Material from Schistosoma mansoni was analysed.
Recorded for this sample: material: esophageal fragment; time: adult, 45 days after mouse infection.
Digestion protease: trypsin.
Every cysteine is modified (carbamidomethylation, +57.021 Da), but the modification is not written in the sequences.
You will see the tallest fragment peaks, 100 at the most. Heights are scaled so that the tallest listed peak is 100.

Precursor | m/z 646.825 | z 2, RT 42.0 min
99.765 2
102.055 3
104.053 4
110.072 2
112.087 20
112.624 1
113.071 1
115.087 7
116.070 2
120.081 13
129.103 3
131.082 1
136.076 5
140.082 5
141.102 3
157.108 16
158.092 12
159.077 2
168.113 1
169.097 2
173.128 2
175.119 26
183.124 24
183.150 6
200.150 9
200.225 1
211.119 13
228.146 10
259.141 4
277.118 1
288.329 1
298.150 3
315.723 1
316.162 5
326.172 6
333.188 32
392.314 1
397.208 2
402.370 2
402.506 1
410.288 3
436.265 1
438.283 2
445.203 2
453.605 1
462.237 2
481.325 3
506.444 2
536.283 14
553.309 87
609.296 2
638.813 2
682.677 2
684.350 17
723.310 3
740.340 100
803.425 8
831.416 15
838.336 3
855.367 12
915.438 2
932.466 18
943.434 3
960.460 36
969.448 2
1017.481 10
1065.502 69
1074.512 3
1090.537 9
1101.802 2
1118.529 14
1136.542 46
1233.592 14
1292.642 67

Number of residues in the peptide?
11 residues long.

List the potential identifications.
1. RAPIDMFEGTR 99%

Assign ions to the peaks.
102.055 = immonium E | 104.053 = immonium M | 112.087 = immonium R-NH3 | 120.081 = immonium F | 131.082 = internal-GT-CO | 141.102 = internal-AP-CO | 157.108 = y1-H2O | 158.092 = y1-NH3 | 159.077 = internal-GT | 169.097 = internal-AP | 175.119 = y1 | 200.150 = a2 | 211.119 = b2-NH3 | 228.146 = b2 | 259.141 = y2-NH3 | 277.118 = internal-FE | 316.162 = y3-NH3 | 326.172 = internal-PID | 333.188 = y3 | 397.208 = internal-APID | 410.288 = a4 | 438.283 = b4 | 445.203 = y4-NH3 | 536.283 = b5-NH3 | 553.309 = b5 | 609.296 = y5 | 684.350 = b6 | 723.310 = y6-NH3 | 740.340 = y6 | 803.425 = a7 | 831.416 = b7 | 838.336 = y7-NH3 | 855.367 = y7 | 932.466 = a8 | 943.434 = b8-NH3 | 960.460 = b8 | 1017.481 = b9 | 1065.502 = y9 | 1090.537 = a10 | 1118.529 = b10 | 1136.542 = y10 | 1292.642 = precursor

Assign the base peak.
m/z 740.340 corresponds to y6, i.e. the last 6 residues (MFEGTR), charge 1+.

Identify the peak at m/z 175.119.
m/z 175.119 represents y1, namely the last residue (R), charge 1+.

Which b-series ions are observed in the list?
b2, b4, b5, b6, b7, b8, b9 and b10.